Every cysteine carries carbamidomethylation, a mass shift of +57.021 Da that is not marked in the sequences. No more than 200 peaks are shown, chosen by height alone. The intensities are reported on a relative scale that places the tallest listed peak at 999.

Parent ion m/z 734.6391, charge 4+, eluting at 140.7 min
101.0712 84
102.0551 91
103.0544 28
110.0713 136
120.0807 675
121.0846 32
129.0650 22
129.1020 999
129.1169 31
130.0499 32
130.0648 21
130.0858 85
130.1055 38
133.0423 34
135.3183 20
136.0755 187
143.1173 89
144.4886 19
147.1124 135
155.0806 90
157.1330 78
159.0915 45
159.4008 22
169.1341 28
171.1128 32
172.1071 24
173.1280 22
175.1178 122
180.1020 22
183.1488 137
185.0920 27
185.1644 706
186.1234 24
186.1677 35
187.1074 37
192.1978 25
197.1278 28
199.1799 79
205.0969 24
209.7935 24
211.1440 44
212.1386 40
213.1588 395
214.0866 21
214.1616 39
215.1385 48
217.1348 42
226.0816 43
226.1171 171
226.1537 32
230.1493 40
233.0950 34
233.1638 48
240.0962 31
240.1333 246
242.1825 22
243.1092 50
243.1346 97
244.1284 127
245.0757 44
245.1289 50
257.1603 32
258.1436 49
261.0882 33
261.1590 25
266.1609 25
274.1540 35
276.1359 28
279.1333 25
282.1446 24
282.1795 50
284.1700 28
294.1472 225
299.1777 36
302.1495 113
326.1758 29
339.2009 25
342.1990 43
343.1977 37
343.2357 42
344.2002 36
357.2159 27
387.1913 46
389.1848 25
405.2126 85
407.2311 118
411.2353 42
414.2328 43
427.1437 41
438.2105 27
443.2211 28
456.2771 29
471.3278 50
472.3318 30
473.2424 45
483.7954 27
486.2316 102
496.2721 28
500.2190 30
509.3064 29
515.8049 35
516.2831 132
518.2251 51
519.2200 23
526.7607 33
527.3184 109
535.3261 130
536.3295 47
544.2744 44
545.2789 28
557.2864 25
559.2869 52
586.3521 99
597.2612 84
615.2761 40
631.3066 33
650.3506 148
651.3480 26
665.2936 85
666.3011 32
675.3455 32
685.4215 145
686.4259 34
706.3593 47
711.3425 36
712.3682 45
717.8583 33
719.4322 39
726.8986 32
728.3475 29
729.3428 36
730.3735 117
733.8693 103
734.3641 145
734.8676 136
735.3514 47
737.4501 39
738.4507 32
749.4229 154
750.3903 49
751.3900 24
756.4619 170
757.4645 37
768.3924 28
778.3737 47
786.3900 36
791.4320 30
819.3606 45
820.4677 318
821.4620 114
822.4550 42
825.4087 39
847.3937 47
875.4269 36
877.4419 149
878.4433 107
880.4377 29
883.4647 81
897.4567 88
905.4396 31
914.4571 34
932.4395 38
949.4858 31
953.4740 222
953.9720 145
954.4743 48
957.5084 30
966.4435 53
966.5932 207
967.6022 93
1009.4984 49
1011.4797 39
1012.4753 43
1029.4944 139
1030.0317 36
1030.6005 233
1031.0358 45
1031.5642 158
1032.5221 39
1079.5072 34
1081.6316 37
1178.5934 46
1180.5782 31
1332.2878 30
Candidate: VLMEKEFPGFLENQKDPLAVDKIM(ox)K
Assignment confidence: secure, 99%
Chemical formula: C133H215N31O39S2; Monoisotopic mass: 2934.5235 Da; Cleavages seen: 13 of 24; Protein: Protein S100-A10 (S100A10, P60903); Position in protein: 33-57; Protein's organism: Homo sapiens; Order taken from the database: V1-L2, M3-E4, K5-E6, P8-F10, L11-D16, P17-L18
Peak labels:
  147.1124 y_1
  294.1472 y_2
  407.2311 y_3
  535.3261 y_4
  650.3506 y_5
  749.4229 y_6
  820.4677 y_7
  274.1540 y_7^3+
  1030.6005 y_9
  515.8049 y_9^2+
  1030.0317 y_18^2+
  213.1588 b_2
  473.2424 b_4
  730.3735 b_6
  877.4419 b_7
  1178.5934 b_10
  953.4740 b_16^2+
  129.1020 y_1-H2O
  130.0858 y_1-NH3
  230.1493 y_2-CH4SO
  276.1359 y_2-H2O
  343.2357 y_3-CH4SO
  471.3278 y_4-CH4SO
  586.3521 y_5-CH4SO
  685.4215 y_6-CH4SO
  756.4619 y_7-CH4SO
  966.5932 y_9-CH4SO
  712.3682 b_6-H2O
  185.1644 a_2
  282.1795 internal PLA
  302.1495 internal FPG
  343.1977 internal VDK
  389.1848 internal MEK
  405.2126 internal KEF
  414.2328 internal AVDK
  456.2771 internal VDKI
  486.2316 internal NQKD
  496.2721 internal PLAVD
  518.2251 internal MEKE
  544.2744 internal PGFLE
  101.0712 Imm-Q
  102.0551 Imm-E
  120.0807 Imm-F
  121.0846 Imm-F isotope
  186.1677 a_2 isotope
  214.1616 b_2 isotope
  472.3318 y_4-CH4SO isotope
  536.3295 y_4 isotope
  545.2789 internal PGFLE isotope
  651.3480 y_5 isotope
  686.4259 y_6-CH4SO isotope
  757.4645 y_7-CH4SO isotope
  878.4433 b_7 isotope
  953.9720 b_16^2+ isotope
  954.4743 b_16^2+ 2nd isotope
  967.6022 y_9-CH4SO isotope

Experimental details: organism=Homo sapiens. Sample conditions: material: primary fibroblasts; treatment: untreated control; extract: nuclear protein fraction; method: LC-MS/MS Q Exactive, data-dependent, label-free. Digestion protease: trypsin. Fragment ions were generated by HCD.